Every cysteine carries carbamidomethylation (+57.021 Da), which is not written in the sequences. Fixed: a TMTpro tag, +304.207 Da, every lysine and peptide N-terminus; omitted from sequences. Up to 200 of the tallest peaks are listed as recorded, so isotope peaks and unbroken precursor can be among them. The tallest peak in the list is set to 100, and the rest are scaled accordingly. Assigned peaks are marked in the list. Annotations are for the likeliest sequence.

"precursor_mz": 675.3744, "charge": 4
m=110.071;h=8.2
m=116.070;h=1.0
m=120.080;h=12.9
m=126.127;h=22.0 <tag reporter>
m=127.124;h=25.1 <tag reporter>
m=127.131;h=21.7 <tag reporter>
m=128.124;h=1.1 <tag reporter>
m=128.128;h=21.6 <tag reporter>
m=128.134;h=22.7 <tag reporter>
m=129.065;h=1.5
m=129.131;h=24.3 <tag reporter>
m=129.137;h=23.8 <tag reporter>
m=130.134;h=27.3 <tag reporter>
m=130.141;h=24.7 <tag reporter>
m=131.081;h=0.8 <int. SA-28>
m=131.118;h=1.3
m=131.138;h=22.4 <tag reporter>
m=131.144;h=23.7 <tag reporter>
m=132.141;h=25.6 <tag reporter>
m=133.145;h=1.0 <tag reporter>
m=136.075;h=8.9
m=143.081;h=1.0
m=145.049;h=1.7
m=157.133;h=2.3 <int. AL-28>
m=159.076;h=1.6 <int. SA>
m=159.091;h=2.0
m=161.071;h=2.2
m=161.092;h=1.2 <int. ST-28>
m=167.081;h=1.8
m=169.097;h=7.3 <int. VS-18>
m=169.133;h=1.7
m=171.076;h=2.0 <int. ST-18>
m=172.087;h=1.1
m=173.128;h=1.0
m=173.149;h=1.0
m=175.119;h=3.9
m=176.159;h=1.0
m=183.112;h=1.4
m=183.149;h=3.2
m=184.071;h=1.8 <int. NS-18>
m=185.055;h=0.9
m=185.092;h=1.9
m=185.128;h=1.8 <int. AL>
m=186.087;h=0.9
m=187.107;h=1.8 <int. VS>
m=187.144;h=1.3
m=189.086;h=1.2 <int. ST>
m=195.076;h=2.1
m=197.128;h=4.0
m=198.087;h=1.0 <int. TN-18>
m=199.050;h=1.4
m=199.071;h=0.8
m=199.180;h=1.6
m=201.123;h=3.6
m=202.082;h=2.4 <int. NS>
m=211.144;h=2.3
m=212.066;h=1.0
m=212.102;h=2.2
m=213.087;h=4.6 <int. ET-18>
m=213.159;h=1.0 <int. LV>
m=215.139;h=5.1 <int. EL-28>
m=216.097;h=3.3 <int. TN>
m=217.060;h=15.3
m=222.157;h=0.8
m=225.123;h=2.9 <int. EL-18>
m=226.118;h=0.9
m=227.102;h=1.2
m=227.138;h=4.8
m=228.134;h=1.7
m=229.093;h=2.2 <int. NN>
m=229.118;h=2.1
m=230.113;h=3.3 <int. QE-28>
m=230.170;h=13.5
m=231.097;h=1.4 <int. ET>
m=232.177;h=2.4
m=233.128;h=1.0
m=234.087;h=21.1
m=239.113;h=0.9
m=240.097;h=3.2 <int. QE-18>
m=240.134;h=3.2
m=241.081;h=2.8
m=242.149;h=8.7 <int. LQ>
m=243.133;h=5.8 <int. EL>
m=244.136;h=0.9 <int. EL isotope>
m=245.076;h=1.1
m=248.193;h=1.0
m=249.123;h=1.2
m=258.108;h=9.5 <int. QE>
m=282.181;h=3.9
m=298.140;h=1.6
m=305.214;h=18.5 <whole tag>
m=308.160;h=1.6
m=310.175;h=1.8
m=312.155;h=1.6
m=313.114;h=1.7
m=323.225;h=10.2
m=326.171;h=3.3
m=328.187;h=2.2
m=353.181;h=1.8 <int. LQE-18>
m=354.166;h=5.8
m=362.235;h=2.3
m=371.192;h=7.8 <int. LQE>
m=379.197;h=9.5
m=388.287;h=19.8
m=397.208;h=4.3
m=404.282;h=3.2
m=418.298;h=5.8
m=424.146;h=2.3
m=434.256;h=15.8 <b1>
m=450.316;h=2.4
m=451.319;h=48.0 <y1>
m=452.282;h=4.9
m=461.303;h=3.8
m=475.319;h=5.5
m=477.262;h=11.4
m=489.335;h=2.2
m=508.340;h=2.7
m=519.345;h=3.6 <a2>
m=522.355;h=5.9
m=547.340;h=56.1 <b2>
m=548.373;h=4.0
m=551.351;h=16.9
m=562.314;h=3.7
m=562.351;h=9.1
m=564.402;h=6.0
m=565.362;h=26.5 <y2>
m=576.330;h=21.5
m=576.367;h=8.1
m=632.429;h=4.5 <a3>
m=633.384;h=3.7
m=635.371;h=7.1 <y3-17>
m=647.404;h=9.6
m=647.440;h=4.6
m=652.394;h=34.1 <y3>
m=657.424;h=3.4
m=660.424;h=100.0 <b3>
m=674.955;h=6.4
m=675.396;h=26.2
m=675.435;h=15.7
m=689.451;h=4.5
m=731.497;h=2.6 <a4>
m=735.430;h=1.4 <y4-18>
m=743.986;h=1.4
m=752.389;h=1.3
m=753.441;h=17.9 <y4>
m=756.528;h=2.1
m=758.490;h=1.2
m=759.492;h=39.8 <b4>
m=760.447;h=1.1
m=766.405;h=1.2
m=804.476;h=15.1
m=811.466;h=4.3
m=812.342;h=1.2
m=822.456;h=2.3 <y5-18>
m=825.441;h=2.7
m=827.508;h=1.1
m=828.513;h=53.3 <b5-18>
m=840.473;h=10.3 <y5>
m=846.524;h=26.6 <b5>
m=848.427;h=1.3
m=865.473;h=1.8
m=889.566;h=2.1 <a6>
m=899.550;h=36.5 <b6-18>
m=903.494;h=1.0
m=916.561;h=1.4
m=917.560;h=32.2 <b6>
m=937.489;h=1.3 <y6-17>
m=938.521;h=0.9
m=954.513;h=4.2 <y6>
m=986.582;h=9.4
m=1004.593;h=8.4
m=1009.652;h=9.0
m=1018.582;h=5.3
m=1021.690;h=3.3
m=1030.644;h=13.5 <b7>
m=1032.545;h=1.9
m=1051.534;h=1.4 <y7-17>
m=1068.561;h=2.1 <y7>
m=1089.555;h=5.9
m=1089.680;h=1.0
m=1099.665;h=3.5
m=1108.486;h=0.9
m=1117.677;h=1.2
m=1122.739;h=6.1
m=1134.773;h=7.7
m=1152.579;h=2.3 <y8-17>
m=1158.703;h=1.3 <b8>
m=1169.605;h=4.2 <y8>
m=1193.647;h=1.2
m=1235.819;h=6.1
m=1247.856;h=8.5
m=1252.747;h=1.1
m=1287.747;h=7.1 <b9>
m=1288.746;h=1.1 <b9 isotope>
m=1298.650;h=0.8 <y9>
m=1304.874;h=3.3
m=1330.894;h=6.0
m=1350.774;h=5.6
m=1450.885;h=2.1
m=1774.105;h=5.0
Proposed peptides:
  ELLVSALQELETNNSTSNK	almost certain
Mods: only the fixed ones | Molecular formula: C103[13C]14H198N26[15N]4O41 | Monoisotopic mass: 2697.4682 Da | Error: +0.1 ppm | Matched intensity: 63% | Residues whose order the peaks leave open: none

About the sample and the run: Source organism: Mus musculus. Experimental condition: material: chondrocytes; extract: total protein (unenriched); fraction: 10. Proteins were digested with trypsin. The data come from Orbitrap Fusion Lumos.